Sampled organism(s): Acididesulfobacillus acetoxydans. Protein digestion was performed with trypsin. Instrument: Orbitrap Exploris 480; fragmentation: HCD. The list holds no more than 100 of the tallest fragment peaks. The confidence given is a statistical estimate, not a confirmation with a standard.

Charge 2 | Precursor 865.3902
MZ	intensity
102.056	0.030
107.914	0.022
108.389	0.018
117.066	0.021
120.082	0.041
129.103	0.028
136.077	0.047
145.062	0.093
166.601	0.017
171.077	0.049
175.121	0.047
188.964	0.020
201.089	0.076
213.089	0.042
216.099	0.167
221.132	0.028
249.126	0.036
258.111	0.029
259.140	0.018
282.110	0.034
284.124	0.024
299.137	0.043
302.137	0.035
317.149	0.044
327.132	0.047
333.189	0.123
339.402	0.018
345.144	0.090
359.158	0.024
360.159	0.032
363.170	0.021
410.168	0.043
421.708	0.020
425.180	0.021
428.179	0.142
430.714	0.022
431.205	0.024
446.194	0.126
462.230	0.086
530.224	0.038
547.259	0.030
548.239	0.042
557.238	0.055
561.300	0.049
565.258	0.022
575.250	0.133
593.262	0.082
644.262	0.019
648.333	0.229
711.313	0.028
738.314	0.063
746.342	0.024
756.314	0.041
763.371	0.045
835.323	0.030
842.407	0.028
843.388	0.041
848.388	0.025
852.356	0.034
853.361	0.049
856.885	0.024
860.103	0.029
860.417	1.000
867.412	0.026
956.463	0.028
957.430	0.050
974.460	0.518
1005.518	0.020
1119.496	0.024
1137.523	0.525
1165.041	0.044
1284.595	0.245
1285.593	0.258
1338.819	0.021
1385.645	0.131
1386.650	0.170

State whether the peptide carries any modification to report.
No, none.

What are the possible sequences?
SGAETFYNPDSVEGTR - almost certain

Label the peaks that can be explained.
y1 = 175.121; y3 = 333.189; y4 = 462.230; y5 = 561.300; y6 = 648.333; y7 = 763.371; y8 = 860.417; y8++ = 430.714; y9 = 974.460; y10 = 1137.523; y11 = 1284.595; y12 = 1385.645; b2 = 145.062; b3 = 216.099; b4 = 345.144; b5 = 446.194; b6 = 593.262; b7 = 756.314; y2-NH3 = 259.140; y7-NH3 = 746.342; y8-H2O = 842.407; y8-NH3 = 843.388; y8-H2O++ = 421.708; y9-H2O = 956.463; y9-NH3 = 957.430; y10-H2O = 1119.496; b4-H2O = 327.132; b5-H2O = 428.179; b6-H2O = 575.250; b7-H2O = 738.314; b8-H2O = 852.356; a2 = 117.066; a4 = 317.149; prec-NH3++ = 856.885; internal AE = 201.089; internal PD = 213.089; internal TF-CO = 221.132; internal TF = 249.126; internal GAE = 258.111; internal AET-H2O = 284.124; internal AET = 302.137; internal GAET = 359.158; E immonium = 102.056; F immonium = 120.082; Y immonium = 136.077; y11 iso1 = 1285.593; y12 iso1 = 1386.650

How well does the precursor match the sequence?
Taking 865.3868 as the calculated m/z, the error equals +3.9 ppm.

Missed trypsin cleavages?
No, none.